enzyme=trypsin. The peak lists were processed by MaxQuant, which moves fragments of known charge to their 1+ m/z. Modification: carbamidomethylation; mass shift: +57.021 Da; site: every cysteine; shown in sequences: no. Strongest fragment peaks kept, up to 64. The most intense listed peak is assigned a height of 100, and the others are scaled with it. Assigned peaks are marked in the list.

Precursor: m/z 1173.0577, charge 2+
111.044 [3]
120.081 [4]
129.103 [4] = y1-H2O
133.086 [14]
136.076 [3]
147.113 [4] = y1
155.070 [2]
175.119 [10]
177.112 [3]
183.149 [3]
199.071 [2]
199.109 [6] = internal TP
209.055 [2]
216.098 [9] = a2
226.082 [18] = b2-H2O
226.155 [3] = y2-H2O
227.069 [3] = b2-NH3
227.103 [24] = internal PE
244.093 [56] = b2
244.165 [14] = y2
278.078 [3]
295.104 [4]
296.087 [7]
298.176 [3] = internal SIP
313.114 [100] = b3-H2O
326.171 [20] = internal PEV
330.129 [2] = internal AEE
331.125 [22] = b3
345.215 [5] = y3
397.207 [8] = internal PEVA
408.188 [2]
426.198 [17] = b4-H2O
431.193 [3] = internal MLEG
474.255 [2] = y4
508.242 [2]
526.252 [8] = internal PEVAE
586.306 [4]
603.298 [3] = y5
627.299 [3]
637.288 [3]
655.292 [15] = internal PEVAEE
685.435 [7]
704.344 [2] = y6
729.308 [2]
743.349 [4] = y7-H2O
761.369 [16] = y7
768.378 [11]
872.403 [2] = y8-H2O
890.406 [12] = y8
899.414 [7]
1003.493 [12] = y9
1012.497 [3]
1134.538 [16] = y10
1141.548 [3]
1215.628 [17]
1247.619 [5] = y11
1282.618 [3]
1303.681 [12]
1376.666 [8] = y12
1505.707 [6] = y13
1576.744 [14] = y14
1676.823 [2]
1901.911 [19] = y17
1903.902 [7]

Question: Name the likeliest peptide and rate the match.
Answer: NESIPEVAEEIMLEGTEETPK (0.99)

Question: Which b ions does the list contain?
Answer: b2 and b3.

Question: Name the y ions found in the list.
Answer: y1, y2, y3, y4, y5, y6, y7, y8, y9, y10, y11, y12, y13, y14 and y17.

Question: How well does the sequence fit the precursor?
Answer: Calculated m/z 1173.0569 implies an error of +0.7 ppm.

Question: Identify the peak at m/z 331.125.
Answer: The annotation at m/z 331.125 is b3, which stands for the first 3 residues (NES), charge 1+.